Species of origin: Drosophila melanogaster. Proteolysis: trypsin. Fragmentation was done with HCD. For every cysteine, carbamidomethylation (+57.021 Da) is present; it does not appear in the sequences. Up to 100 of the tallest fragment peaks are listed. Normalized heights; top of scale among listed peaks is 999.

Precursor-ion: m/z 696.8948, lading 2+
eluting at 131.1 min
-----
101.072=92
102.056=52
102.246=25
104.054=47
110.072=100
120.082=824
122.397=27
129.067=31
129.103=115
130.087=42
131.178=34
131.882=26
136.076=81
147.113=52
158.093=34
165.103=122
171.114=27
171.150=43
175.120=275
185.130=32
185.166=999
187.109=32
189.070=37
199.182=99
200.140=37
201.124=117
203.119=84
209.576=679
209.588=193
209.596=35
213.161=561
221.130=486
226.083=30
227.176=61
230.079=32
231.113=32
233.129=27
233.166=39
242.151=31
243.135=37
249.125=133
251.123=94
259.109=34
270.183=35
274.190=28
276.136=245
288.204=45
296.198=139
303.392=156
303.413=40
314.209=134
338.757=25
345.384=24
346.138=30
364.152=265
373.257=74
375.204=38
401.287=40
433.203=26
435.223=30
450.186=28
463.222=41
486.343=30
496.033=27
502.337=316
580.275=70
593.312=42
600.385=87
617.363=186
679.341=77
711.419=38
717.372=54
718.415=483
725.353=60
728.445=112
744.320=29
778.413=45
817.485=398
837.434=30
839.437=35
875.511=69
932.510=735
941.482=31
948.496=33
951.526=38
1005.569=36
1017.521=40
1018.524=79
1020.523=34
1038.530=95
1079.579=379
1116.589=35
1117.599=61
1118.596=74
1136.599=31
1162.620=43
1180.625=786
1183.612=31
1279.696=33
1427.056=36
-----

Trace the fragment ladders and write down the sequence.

The 2+ precursor ion, m/z 696.8948, has neutral mass 1391.775 Da.

y series, C-terminal residue first, counted from water plus a proton (19.018):
y1 175.120: +156.102 = R
y2 288.204: +113.084 = L/I
y3 401.287: +113.083 = L/I
y4 502.337: +101.050 = T
y5 617.363: +115.026 = D
y6 718.415: +101.052 = T
y7 817.485: +99.070 = V
y8 932.510: +115.025 = D
y9 1079.579: +147.069 = F
y10 1180.625: +101.046 = T
y11 1279.696: +99.071 = V
What remains between the final y ion and the whole peptide (MH+)? 113.09 = L/I

Here is the b series, read from the N-terminus and starting from a proton (1.007):
b2 213.161: +212.154 = possibly L/I + V
b3 314.209: +101.048 = T

The matched peptide reads LVTFDVTDTLLR and has a calculated mass of 1391.766 Da. Note that the steps do not separate L from I.

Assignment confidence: 0.99
Peak identities: 120.082 [imm F], 158.093 [y1-NH3], 175.120 [y1], 185.166 [a2], 199.182 [internal LL-CO], 201.124 [internal VT], 213.161 [b2], 221.130 [internal TF-CO], 227.176 [internal LL], 231.113 [internal TF-H2O], 249.125 [internal TF], 288.204 [y2], 296.198 [b3-H2O], 314.209 [b3], 364.152 [internal TFD], 401.287 [y3], 463.222 [internal VTFD], 502.337 [y4], 617.363 [y5], 718.415 [y6], 817.485 [y7], 932.510 [y8], 1079.579 [y9], 1162.620 [y10-H2O], 1180.625 [y10], 1279.696 [y11]